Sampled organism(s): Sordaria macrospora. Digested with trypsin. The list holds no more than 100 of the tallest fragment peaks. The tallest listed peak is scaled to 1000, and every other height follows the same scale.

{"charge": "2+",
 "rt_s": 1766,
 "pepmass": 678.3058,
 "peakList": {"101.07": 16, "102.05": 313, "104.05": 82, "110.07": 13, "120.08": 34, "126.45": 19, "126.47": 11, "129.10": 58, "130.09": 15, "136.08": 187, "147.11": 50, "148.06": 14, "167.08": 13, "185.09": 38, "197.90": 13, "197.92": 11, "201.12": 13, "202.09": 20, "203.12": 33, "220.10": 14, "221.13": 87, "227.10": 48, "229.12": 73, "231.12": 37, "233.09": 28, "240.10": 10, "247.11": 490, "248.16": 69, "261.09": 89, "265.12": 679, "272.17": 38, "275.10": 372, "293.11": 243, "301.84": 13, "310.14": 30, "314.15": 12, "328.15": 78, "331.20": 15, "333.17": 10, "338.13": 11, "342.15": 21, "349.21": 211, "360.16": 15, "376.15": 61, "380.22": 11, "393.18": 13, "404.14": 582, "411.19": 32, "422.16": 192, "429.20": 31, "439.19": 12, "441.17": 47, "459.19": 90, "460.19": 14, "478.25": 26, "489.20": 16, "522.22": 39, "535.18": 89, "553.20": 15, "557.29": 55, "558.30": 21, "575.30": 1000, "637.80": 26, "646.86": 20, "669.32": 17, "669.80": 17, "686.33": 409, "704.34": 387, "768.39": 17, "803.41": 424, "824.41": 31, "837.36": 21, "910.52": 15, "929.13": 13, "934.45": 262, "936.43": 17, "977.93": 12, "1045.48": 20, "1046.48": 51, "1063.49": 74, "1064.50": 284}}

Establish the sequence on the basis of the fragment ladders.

The uncharged mass of the precursor at m/z 678.3058 (2+) is 1354.597 Da.

y series, reading in from the C-terminus, initial value water plus a proton (19.018):
y1 147.11: +128.09 = K
y2 248.16: +101.05 = T
y3 349.21: +101.05 = T
y4 478.25: +129.04 = E
y5 575.30: +97.05 = P
y6 704.34: +129.04 = E
y7 803.41: +99.07 = V
y8 934.45: +131.04 = M
y9 1063.49: +129.04 = E
The last y ion falls 292.11 short of MH+, which corresponds to a gap (could be E + Y, in either order)

For the b series, read from the N-terminus and start from a proton (1.007):
b2 293.11: +292.10 = a gap (could be E + Y, in either order)
b3 422.16: +129.05 = E
b4 553.20: +131.04 = M

From these steps alone: <gap 292.10>EMVEPETTK.

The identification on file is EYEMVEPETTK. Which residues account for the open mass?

292.10 = EY (calculated 292.106)
Its calculated mass is 1354.596 Da, and the precursor gives 1354.597.

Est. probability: 0.99
Ions assigned: [(147.11, "y1"), (248.16, "y2"), (349.21, "y3"), (478.25, "y4"), (575.30, "y5"), (704.34, "y6"), (803.41, "y7"), (934.45, "y8"), (1063.49, "y9"), (293.11, "b2"), (422.16, "b3"), (553.20, "b4"), (129.10, "y1-H2O"), (130.09, "y1-NH3"), (331.20, "y3-H2O"), (557.29, "y5-H2O"), (686.33, "y6-H2O"), (1045.48, "y9-H2O"), (1046.48, "y9-NH3"), (275.10, "b2-H2O"), (404.14, "b3-H2O"), (535.18, "b4-H2O"), (102.05, "a1"), (265.12, "a2"), (669.80, "precursor-NH3++"), (201.12, "int(VE-CO)"), (203.12, "int(MV-CO)"), (227.10, "int(EP)"), (229.12, "int(VE)"), (231.12, "int(MV)"), (233.09, "int(EM-CO)"), (261.09, "int(EM)"), (310.14, "int(PET-H2O)"), (328.15, "int(PET)"), (342.15, "int(EMV-H2O)"), (360.16, "int(EMV)"), (429.20, "int(PETT)"), (489.20, "int(EMVE)"), (104.05, "imm M"), (136.08, "imm Y")]